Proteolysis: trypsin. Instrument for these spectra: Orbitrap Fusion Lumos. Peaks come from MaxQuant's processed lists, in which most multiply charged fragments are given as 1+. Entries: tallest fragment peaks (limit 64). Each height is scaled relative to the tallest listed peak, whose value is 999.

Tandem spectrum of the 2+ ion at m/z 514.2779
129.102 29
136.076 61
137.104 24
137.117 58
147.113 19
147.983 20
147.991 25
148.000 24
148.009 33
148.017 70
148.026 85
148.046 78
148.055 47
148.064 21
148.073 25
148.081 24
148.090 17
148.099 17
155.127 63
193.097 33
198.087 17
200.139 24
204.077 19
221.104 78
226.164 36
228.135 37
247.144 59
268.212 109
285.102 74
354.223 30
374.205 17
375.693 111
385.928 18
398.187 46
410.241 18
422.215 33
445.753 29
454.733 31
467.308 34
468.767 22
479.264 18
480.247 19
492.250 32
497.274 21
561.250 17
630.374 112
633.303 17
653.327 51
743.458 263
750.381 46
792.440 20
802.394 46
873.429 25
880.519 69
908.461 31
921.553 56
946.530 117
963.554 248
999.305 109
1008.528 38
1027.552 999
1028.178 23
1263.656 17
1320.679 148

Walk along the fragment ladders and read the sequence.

The 2+ precursor ion, m/z 514.2779, has neutral mass 1026.541 Da.

y series, read from the C-terminus, beginning at water plus a proton (19.018):
y1 155.127: +136.109 = K(+8.01)
y2 226.164: +71.037 = A
y? 354.223: +128.059 = a mass that would fit Q, or A + G
y? 467.308: +113.085 = L/I
y? 630.374: +163.066 = Y
y? 743.458: +113.084 = L/I
y? 880.519: +137.061 = H
Beyond the last y ion, up to the whole peptide (MH+): 147.03 = M(+15.99)

From a start of one proton (1.007), the b ions read from the N-terminal end:
b2 285.102: +284.095 = a mass that would fit H + M(+15.99)
b3 398.187: +113.085 = L/I
b4 561.250: +163.063 = Y
b? 802.394: +241.144 = a mass that would fit L/I + Q
b? 873.429: +71.035 = A
Between the last b ion and the whole peptide (MH+ - H2O): 136.11 = K(+8.01)

That gives M[+15.9949]HLYL[128.059 Da]AK[+8.0142]; these steps do not settle the rest. L stands for leucine or isoleucine, which have the same mass.

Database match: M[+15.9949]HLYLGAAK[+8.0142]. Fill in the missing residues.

128.059 = GA (calculated 128.059)
Total: 1026.541 Da calculated, 1026.541 Da from the precursor.

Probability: 99%
Fragment matches: imm Y (136.076) | y1-H2O (137.117) | y1 (155.127) | b2-CH4SO (221.104) | y2 (226.164) | b2 (285.102) | y4 (354.223) | b3 (398.187) | y5 (467.308) | b4 (561.250) | y6 (630.374) | y7 (743.458) | b7 (802.394) | b8 (873.429) | y8 (880.519) | p (1027.552)